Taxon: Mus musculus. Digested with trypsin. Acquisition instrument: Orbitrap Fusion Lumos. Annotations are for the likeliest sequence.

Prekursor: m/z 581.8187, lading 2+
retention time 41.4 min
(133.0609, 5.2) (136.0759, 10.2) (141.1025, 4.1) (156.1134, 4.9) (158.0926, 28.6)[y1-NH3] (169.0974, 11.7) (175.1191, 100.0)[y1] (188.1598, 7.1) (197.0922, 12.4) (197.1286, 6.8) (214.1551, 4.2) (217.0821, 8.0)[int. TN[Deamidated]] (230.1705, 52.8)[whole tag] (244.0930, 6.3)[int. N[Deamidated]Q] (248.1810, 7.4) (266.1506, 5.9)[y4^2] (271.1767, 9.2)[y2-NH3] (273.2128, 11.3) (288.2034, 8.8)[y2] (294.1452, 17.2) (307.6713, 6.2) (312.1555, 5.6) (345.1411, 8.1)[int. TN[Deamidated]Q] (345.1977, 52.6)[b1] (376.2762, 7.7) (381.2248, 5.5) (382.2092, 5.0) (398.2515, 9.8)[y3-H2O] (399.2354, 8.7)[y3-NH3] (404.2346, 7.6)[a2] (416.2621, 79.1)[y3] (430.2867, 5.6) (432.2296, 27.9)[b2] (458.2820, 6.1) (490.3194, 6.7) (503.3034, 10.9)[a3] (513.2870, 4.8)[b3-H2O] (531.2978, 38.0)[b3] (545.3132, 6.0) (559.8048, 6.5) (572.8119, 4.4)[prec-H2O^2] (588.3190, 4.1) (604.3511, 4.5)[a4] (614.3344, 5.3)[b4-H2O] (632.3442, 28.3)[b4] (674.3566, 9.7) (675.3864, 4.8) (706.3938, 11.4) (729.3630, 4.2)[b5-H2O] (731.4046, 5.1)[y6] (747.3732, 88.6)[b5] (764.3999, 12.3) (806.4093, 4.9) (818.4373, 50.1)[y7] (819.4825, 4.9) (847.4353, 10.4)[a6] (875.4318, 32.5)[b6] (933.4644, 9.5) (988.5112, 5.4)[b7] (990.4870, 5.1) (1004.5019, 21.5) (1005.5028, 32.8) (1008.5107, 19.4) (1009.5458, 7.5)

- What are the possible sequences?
  [TMT6plex]-DSVTN[Deamidated]QIR
Reliability: confident